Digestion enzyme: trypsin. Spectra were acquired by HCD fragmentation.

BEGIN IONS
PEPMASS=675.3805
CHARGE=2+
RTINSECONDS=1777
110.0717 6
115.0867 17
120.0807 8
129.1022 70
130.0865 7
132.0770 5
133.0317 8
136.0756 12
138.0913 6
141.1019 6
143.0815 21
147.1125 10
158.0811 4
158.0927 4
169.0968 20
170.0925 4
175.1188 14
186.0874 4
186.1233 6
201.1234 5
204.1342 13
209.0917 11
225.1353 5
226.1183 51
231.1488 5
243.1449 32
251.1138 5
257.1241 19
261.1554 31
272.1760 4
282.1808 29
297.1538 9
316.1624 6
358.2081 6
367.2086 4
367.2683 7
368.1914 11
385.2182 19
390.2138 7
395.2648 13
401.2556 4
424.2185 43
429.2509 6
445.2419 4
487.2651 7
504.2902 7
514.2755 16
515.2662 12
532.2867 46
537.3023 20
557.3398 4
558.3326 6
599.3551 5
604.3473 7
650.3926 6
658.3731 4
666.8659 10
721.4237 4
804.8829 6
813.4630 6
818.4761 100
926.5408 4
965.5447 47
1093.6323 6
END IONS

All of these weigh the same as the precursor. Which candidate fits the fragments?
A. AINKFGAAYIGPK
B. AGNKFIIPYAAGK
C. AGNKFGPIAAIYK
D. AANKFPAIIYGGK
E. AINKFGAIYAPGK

(D)

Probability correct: 0.99
Peak labels: 115.09 = a2; 120.08 = imm. F; 129.10 = y1-H2O; 130.09 = y1-NH3; 136.08 = imm. Y; 141.10 = int PA-CO; 143.08 = b2; 147.11 = y1; 158.09 = int AN-CO; 169.10 = int PA; 186.09 = int AN; 186.12 = y2-H2O; 204.13 = y2; 243.14 = y3-H2O; 257.12 = b3; 261.16 = y3; 282.18 = int PAI; 316.16 = int FPA; 367.21 = b4-H2O; 368.19 = b4-NH3; 385.22 = b4; 390.21 = int NKF; 395.26 = int PAII; 424.22 = y4; 429.25 = int FPAI; 487.27 = int NKFP; 504.29 = a5; 514.28 = b5-H2O; 515.27 = b5-NH3; 532.29 = b5; 537.30 = y5; 604.35 = y11 2+; 650.39 = y6; 666.87 = p-NH3 2+; 721.42 = y7; 813.46 = b8; 818.48 = y8; 926.54 = b9; 965.54 = y9; 1093.63 = y10